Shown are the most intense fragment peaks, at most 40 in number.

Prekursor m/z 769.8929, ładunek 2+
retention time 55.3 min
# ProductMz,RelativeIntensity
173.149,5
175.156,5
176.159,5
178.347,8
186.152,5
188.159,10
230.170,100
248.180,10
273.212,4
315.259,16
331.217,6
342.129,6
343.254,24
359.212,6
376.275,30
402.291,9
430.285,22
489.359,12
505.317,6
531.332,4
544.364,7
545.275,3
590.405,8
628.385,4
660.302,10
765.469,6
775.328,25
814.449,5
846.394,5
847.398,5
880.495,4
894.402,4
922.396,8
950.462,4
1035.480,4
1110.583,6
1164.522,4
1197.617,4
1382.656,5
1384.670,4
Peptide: [TMT6plex]-AGNC[Carbamidomethyl]VDMWK[TMT6plex] [fair, 70%]; else [TMT6plex]-EAEASESTEK[TMT6plex] [speculative, 5%]
What each peak is for the first candidate: tag ion (230.17), a1 (273.21), y1 (376.28), b6 (846.39), b6+i (847.40), y7-NH3 (1164.52)
Likely also present: [TMT6plex]-EGEDDFLEK[TMT6plex] (2+, m/z 770.40): y2 (505.32), b3 (545.28), b4 (660.30), y4 (765.47), b5 (775.33), y5 (880.50), b6 (922.40), b7 (1035.48)

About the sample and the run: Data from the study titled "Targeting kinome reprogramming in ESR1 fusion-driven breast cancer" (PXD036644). The study's record names Homo sapiens and Mus musculus. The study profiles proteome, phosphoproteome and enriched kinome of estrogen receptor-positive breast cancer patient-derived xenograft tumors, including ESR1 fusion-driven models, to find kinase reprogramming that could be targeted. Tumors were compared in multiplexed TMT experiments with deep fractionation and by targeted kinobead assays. The sample: material: patient-derived xenograft tumor; clinical group: ER-positive breast cancer; fraction: 04. enzyme=trypsin. Acquired on LTQ Orbitrap with HCD.